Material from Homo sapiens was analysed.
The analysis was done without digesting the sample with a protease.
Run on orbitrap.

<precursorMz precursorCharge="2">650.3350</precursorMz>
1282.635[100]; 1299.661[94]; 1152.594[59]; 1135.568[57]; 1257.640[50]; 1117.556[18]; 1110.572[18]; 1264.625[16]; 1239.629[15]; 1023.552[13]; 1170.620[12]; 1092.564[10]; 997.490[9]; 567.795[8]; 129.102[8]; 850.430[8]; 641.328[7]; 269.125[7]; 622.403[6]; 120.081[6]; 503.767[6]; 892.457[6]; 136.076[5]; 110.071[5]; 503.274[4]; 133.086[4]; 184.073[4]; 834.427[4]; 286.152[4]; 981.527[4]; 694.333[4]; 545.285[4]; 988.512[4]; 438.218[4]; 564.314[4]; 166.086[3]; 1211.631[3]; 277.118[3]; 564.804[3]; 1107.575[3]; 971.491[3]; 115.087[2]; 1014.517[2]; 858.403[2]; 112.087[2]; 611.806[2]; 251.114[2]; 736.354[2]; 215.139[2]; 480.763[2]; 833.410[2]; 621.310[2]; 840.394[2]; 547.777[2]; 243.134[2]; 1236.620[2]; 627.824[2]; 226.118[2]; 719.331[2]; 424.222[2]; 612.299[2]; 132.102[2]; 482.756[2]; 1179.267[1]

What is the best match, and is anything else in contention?
ERYMRRLEF
Confidence: 0.99
Lower-ranked matches: nothing close

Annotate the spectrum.
ion	m/z
parent	1299.661
b8-NH3	1117.556
y8	1170.620
y7-NH3	997.490
b8^2	567.795
parent-H2O^2	641.328
b2-NH3	269.125
Imm-F	120.081
b6	892.457
Imm-Y	136.076
b7^2	503.274
y6-NH3	834.427
b2	286.152
b7-NH3	988.512
b6-NH3^2	438.218
y4	564.314
y1	166.086
y2-H2O	277.118
y7	1014.517
Imm-R-NH3	112.087
b5	736.354
b5-NH3	719.331

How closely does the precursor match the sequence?
Taking 650.3350 as the calculated m/z, the error equals +0.1 ppm.